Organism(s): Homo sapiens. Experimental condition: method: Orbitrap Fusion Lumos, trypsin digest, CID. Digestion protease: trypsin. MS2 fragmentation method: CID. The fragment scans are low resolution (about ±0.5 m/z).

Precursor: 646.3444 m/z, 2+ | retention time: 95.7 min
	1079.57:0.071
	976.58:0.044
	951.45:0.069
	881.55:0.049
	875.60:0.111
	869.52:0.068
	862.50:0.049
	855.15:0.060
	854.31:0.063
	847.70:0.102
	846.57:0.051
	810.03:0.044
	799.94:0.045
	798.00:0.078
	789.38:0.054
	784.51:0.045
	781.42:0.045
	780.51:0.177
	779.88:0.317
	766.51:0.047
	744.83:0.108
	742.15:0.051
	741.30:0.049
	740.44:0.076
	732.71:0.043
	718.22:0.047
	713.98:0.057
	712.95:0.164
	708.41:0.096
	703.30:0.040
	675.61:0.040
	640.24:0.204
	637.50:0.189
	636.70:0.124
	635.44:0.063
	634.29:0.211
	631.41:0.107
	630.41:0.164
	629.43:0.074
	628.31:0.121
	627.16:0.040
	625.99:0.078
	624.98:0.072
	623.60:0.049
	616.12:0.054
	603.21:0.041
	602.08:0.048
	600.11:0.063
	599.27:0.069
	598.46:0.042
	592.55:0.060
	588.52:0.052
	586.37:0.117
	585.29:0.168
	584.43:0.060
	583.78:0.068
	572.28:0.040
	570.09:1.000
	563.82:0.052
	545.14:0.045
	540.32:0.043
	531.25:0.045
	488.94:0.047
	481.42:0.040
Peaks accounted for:
y6 708.41
y8 951.45
y10 1079.57
b6 584.43
b8 784.51
b8-H2O 766.51
Peptide call: VLGAGWAEGYLR
Match probability: 0.65
Neutral mass: 1290.674 Da